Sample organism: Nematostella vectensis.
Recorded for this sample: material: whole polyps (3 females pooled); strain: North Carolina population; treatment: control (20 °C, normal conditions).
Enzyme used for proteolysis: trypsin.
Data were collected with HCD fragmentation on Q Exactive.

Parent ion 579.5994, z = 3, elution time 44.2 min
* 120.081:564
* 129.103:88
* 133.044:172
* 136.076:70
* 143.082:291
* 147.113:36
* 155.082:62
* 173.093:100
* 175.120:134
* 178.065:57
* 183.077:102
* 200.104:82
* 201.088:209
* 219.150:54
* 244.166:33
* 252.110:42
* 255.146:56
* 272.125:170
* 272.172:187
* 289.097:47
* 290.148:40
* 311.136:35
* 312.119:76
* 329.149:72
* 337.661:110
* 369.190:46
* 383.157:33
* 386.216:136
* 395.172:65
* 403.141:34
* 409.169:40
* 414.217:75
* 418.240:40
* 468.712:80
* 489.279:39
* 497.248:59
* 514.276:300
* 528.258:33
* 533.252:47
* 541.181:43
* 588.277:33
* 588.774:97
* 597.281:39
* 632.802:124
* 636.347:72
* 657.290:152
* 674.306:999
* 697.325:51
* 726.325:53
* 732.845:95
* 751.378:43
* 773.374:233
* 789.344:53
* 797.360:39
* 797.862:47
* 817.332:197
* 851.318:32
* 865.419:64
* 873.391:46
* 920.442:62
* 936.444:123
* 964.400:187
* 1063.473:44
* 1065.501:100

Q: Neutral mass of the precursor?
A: 1735.776 Da, found by subtracting 1.00728 from the m/z and multiplying the difference by 3.

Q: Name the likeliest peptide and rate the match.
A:
* LYHNEC[Carbamidomethyl]FVC[Carbamidomethyl]QNPR	0.99

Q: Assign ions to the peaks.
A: {"y1+": 175.120, "y2+": 272.172, "y3+": 386.216, "y4+": 514.276, "y5+": 674.306, "y6+": 773.374, "y7+": 920.442, "b3+": 414.217, "b4+": 528.258, "b6+": 817.332, "b6++": 409.169, "b7+": 964.400, "b8+": 1063.473, "y2-NH3+": 255.146, "y3-NH3+": 369.190, "y4-NH3+": 497.248, "int HN": 252.110, "int C[Carbamidomethyl]Q": 289.097, "int C[Carbamidomethyl]QN": 403.141, "int HNEC[Carbamidomethyl]": 541.181, "imm F": 120.081, "imm C(cam)": 133.044, "imm Y": 136.076}

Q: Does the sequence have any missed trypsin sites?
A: It has none.

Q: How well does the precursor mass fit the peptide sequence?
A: Calc. m/z 579.5926, error +11.8 ppm.

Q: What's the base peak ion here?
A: m/z 674.306 is y5+: the last 5 residues (CQNPR), charge 1+.

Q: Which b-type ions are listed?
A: b3, b4, b6, b7 and b8.